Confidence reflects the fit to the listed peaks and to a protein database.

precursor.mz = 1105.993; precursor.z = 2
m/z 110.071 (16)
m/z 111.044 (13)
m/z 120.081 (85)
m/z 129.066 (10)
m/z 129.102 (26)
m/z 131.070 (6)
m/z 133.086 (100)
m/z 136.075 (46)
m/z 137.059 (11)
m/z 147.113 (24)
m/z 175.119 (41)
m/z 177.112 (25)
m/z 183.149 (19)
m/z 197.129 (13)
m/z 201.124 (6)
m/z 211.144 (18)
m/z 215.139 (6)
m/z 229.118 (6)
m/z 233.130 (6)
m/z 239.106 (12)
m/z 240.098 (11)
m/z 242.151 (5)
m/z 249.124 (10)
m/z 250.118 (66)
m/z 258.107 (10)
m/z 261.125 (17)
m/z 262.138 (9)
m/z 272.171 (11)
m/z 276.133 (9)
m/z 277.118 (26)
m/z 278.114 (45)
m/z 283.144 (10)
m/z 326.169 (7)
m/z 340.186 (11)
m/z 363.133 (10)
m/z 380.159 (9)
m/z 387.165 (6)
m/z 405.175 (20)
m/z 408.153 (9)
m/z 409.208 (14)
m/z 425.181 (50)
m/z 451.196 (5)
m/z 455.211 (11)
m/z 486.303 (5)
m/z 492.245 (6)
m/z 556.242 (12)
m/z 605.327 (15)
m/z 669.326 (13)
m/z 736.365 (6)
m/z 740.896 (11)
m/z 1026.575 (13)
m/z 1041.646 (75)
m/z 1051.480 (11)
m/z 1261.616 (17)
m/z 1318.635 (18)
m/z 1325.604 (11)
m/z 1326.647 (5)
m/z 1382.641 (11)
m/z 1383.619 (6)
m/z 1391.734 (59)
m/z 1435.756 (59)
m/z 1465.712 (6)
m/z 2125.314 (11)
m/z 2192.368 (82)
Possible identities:
1) NYFEQFGPIEDAMLM[Oxidation]FDK (confidence 99%)
Mods: oxidation on M15 | Calculated mass: 2209.9700 Da | Explained intensity: 41% | Backbone bonds with an ion: 9 of 17 | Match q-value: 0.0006
Peak labels: 120.081 [Imm-F], 129.102 [y1-H2O+], 136.075 [Imm-Y], 147.113 [y1+], 250.118 [a2+], 262.138 [y2+], 278.114 [b2+], 340.186 [int. PIE], 387.165 [int. FEQ-H2O], 405.175 [int. FEQ], 408.153 [b3-NH3+], 409.208 [y3+], 425.181 [b3+], 455.211 [int. PIED], 492.245 [y4-CH4SO+], 556.242 [y4+], 605.327 [y5-CH4SO+], 669.326 [y5+], 736.365 [y6-CH4SO+], 1051.480 [y9-CH4SO+], 1261.616 [y11-CH4SO+], 1318.635 [y12-CH4SO+], 1325.604 [y11+], 1382.641 [y12+]

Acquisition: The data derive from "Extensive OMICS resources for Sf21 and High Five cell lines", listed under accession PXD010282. Organisms in this study: Spodoptera frugiperda and Trichoplusia ni. Conditions of this sample: strain: Sf21; material: cells; extract: tryptic peptides, high pH reversed-phase prefractionated; method: MaxQuant Andromeda peak list, HCD FTMS. Proteins were cut into peptides with trypsin. Multiply charged fragments may be listed at their singly charged m/z, since the data were charge-deconvoluted.